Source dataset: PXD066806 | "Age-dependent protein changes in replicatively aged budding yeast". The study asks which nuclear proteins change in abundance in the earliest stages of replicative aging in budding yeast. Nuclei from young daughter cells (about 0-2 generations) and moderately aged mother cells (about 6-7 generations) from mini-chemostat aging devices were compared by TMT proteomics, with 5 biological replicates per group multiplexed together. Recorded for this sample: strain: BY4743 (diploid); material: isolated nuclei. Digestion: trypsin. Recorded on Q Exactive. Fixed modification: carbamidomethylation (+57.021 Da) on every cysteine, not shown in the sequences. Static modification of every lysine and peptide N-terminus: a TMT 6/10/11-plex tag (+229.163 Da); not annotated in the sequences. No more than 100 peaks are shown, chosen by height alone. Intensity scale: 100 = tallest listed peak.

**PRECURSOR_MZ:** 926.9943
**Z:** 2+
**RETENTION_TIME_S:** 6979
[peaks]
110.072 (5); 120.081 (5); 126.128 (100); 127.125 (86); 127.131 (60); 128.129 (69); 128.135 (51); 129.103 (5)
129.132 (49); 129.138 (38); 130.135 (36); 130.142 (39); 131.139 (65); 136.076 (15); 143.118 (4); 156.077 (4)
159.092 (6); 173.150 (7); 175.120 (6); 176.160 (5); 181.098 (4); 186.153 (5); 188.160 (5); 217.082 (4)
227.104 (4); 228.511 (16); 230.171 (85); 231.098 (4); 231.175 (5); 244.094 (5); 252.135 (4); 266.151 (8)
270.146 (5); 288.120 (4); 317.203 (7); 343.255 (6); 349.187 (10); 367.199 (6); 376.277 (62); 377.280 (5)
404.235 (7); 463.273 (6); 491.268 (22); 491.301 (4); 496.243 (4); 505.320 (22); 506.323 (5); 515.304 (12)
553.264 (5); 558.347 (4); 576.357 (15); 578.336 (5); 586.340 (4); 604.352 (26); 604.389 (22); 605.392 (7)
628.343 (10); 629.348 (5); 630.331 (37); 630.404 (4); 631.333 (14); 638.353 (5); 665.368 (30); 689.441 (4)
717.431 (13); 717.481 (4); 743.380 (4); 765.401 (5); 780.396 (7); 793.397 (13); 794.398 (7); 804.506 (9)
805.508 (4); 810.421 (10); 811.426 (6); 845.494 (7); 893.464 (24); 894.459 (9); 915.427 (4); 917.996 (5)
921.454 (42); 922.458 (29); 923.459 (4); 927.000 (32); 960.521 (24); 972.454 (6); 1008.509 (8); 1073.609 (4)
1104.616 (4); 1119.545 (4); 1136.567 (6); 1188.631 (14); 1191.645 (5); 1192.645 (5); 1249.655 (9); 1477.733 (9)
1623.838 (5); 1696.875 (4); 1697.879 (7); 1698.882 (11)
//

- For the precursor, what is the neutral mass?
  In daltons, 1851.974, from (m/z − 1.00728) × 2.

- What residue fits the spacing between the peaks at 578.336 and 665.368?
  The gap amounts to 87.032; the matching residue is serine (S) at residue mass 87.032.

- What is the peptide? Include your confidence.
  SSSLIQDLDSSDK
Estimated probability: 0.99

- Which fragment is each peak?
  126.128 is reporter, 127.125 is reporter, 127.131 is reporter, 128.129 is reporter, 128.135 is reporter, 129.132 is reporter, 129.138 is reporter, 130.135 is reporter, 130.142 is reporter, 131.139 is reporter, 230.171 is whole tag, 231.175 is whole tag M+1, 317.203 is b1, 376.277 is y1, 377.280 is y1 M+1, 404.235 is b2, 463.273 is a3, 491.268 is b3, 491.301 is y2, 496.243 is y7-NH3++, 576.357 is a4, 578.336 is y3, 586.340 is b4-H2O, 604.352 is b4, 665.368 is y4, 689.441 is a5, 717.431 is b5, 780.396 is y5, 845.494 is b6, 917.996 is precursor-H2O++, 927.000 is precursor++, 960.521 is b7, 1008.509 is y7, 1073.609 is b8, 1119.545 is y8-NH3, 1136.567 is y8, 1188.631 is b9, 1249.655 is y9, 1477.733 is b12

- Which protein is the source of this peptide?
  Nucleolar protein 58 (NOP58, Q12499), residues 25 to 37.

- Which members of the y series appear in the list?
  y1, y2, y3, y4, y5, y7, y8 and y9.